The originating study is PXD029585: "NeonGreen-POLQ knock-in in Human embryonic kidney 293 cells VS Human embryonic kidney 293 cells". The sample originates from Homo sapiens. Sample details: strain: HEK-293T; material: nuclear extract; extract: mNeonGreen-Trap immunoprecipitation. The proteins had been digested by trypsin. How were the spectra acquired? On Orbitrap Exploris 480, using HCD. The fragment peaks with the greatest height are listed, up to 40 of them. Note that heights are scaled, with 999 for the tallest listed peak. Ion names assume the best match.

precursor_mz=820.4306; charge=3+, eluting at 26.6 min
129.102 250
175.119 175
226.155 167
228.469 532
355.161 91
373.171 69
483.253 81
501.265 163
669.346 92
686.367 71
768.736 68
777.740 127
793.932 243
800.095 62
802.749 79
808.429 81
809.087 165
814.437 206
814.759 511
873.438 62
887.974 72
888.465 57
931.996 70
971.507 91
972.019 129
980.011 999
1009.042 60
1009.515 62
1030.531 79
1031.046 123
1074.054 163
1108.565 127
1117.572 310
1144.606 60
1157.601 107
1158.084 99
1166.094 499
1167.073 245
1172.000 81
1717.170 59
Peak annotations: y19++ at 980.011; prec-NH3+++ at 814.759; y23++ at 1166.094; y22++ at 1117.572; y15++ at 793.932; prec-H2O+++ at 814.437; y1 at 175.119; b2 at 226.155; y21++ at 1074.054; b5 at 501.265; y22-H2O++ at 1108.565; y23-NH3++ at 1157.601; y6-NH3 at 669.346; y19-NH3++ at 971.507; b5-H2O at 483.253; y20++ at 1030.531; y17++ at 887.974; y6 at 686.367; int. PSST at 373.171; b9 at 873.438
Candidate peptides: {"KPSSTPSSTPGPSAQIIHPSNGRR": 0.90}
Mods: none; Chemical formula: C103H171N35O35; Matched intensity: 63%; Taxon: Homo sapiens; Neutral mass: 2458.270 Da; Order taken from the database: P6-S7, S8-T9, P10-H18, P19-R23